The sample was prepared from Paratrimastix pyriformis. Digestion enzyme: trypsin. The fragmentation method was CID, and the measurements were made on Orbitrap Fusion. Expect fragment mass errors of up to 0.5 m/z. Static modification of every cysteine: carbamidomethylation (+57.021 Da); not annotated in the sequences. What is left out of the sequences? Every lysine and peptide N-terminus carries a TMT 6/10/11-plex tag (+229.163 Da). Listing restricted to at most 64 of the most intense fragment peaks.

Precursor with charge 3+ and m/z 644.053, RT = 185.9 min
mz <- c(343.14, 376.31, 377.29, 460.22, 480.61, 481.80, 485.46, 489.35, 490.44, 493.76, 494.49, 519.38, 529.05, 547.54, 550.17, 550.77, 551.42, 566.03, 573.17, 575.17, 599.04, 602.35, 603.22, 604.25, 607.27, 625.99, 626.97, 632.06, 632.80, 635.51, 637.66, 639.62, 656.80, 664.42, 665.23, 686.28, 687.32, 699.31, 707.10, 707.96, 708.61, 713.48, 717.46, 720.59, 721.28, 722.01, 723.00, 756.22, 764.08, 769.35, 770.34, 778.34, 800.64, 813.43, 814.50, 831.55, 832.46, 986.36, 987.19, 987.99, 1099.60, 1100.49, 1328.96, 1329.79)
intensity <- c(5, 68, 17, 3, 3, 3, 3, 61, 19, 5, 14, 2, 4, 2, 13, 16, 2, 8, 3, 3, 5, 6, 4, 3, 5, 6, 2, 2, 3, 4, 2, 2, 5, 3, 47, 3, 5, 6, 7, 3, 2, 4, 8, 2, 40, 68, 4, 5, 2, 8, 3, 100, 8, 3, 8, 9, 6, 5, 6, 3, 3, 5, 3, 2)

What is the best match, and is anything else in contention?
TELLNWLNDLLK
Match probability: 99%

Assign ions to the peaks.
376.31 y1+; 377.29 y1+ isotope; 460.22 b2+; 489.35 y2+; 490.44 y2+ isotope; 493.76 b6++; 550.77 b7++; 566.03 y7++; 602.35 y3+; 665.23 b9++; 717.46 y4+; 721.28 b10++; 778.34 b11++; 814.50 y5-NH3+; 831.55 y5+; 832.46 y5+ isotope; 1099.60 b7+

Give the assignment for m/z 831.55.
m/z 831.55 is labelled y5+, which refers to the last 5 residues (NDLLK), charge 1+.

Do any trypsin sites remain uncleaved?
No missed sites.

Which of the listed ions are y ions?
y1, y2, y3, y4, y5 and y7.

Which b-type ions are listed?
b2, b6, b7, b9, b10 and b11.